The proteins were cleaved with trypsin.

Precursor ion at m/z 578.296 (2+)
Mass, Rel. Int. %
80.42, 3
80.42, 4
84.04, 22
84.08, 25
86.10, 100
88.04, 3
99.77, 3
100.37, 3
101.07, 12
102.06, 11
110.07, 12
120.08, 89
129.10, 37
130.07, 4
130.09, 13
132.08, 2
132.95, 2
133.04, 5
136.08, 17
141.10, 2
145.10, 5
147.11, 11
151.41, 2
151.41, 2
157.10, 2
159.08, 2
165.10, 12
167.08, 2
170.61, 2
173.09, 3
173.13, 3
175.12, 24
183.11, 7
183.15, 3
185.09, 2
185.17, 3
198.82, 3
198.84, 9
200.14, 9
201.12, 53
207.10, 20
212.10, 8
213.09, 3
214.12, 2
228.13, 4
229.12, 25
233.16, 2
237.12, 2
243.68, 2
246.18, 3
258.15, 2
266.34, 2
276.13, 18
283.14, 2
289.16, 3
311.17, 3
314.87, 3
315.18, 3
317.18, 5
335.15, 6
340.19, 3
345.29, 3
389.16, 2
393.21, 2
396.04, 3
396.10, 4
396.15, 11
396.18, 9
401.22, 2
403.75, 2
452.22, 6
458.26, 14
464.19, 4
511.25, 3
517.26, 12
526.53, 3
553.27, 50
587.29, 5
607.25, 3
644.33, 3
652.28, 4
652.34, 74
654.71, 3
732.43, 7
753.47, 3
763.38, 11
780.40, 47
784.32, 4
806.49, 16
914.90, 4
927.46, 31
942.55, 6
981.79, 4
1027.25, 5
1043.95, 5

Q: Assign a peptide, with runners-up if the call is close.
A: DLFQVTYNR
ID confidence: 99%

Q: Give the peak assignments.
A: 84.04 immonium Q-NH3, 86.10 immonium L/I, 88.04 a1, 101.07 immonium Q, 120.08 immonium F, 136.08 immonium Y, 175.12 y1, 200.14 int. QV-CO, 201.12 a2, 228.13 int. QV, 229.12 b2, 276.13 int. FQ, 289.16 y2, 452.22 y3, 553.27 y4, 652.34 y5, 763.38 y6-NH3, 780.40 y6, 927.46 y7

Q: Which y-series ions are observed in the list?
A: y1, y2, y3, y4, y5, y6 and y7.

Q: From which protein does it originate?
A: Dynein heavy chain, cytoplasmic (A0A3Q0KQP0), residues 3957 to 3965 (shared; other genes: 1).